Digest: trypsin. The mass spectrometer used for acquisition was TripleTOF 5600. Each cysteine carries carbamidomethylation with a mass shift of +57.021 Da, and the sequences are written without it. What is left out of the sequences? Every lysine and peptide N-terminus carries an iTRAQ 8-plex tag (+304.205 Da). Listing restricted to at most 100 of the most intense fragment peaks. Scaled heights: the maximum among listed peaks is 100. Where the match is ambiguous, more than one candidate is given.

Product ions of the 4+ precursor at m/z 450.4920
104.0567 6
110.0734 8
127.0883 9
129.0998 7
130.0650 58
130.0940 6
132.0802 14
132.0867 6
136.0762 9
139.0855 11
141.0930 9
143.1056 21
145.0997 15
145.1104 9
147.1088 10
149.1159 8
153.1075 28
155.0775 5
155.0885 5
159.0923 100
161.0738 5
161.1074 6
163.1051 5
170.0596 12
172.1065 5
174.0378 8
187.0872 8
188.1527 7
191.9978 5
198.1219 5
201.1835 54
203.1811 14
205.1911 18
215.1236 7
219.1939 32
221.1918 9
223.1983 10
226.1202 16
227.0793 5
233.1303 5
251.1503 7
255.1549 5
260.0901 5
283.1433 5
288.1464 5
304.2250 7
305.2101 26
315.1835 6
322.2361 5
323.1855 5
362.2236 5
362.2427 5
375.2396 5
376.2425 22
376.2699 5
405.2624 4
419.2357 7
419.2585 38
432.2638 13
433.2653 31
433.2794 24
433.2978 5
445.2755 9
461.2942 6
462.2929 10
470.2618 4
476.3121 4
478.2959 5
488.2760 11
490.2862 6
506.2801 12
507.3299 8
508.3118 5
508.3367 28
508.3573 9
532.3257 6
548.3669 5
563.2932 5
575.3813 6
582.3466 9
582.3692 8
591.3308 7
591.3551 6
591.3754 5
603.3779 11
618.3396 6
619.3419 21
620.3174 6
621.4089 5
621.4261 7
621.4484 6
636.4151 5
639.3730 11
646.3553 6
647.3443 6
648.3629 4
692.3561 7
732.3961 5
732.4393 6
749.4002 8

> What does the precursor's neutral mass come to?
1797.939 Da, found by subtracting 1.00728 from the m/z and multiplying the difference by 4.

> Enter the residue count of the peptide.
A total of 10 residues.

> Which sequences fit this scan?
NSWGPQWGMK
Posterior probability: 95%
Competing matches: nothing close

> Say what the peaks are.
y2 582.3692
y3 639.3730
y8(2+) 647.3443
b1 419.2585
b2 506.2801
b3 692.3561
b4 749.4002
b2-H2O 488.2760
a2 478.2959
immonium W 159.0923

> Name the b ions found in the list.
b1, b2, b3 and b4.

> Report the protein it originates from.
Cathepsin H (A0ABI7ZD04), residues 352 to 361; number of other genes with the same peptide: 4.

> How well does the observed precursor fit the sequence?
With a calculated m/z of 450.4934, the error comes to -3.2 ppm.